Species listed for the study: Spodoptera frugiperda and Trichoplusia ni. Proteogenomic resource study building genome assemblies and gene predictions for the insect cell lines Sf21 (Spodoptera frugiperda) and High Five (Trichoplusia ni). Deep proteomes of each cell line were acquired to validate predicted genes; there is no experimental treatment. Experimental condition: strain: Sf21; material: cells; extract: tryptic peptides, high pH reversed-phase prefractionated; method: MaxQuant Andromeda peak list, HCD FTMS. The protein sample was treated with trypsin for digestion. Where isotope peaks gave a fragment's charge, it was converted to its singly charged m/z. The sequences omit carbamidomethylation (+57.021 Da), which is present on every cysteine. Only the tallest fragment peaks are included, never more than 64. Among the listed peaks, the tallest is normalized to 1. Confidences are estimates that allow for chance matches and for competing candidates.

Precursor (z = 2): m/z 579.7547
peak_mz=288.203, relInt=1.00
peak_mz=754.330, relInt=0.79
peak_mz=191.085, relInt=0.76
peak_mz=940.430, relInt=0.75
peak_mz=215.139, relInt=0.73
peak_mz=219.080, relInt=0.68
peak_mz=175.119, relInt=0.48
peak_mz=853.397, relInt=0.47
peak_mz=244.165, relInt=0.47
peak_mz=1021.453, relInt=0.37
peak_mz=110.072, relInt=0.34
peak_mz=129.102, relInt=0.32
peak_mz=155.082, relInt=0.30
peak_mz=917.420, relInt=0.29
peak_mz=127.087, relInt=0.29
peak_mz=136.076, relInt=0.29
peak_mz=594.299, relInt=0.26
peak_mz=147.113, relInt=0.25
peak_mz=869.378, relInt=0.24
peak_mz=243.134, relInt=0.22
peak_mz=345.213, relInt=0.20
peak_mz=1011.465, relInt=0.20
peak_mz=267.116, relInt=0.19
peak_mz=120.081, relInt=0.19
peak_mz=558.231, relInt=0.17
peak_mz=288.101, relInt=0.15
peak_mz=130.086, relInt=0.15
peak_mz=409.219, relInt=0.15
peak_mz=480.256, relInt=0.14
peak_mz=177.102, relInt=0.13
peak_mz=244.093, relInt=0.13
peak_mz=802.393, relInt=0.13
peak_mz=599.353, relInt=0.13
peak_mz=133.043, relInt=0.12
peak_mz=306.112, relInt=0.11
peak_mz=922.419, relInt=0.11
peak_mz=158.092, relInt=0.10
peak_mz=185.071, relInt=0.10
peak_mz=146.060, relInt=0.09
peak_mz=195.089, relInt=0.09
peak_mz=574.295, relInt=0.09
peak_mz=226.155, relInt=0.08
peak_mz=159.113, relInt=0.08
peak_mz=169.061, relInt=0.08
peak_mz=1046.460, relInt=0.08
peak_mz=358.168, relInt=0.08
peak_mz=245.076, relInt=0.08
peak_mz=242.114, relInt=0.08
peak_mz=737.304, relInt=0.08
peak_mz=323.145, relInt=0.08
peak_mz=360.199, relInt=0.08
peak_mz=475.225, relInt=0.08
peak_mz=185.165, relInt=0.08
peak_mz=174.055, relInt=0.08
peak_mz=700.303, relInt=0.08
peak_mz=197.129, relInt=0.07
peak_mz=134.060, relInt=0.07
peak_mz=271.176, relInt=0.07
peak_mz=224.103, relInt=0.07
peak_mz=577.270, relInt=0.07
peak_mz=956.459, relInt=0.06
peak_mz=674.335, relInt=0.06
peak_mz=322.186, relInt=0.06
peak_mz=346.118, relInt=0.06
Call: M(+15.99)ASVCNASFR
Estimated probability: 99%
PTMs: oxidation on M1 | Molecular formula: C46H75N15O16S2 | Calculated mass: 1157.4958 Da | Error: -0.8 ppm | Backbone bonds with an ion: 9 of 9 | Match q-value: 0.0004 | Order taken from the database: none
Assigned peaks: 175.119 is y1, 322.186 is y2, 409.219 is y3, 480.256 is y4, 594.299 is y5, 754.330 is y6, 853.397 is y7, 940.430 is y8, 1011.465 is y9, 219.080 is b2, 306.112 is b3, 158.092 is y1-NH3, 577.270 is y5-NH3, 737.304 is y6-NH3, 922.419 is y8-H2O, 155.082 is b2-CH4SO, 242.114 is b3-CH4SO, 288.101 is b3-H2O, 191.085 is a2, 346.118 is int(CNA), 120.081 is imm F, 133.043 is imm C(cam)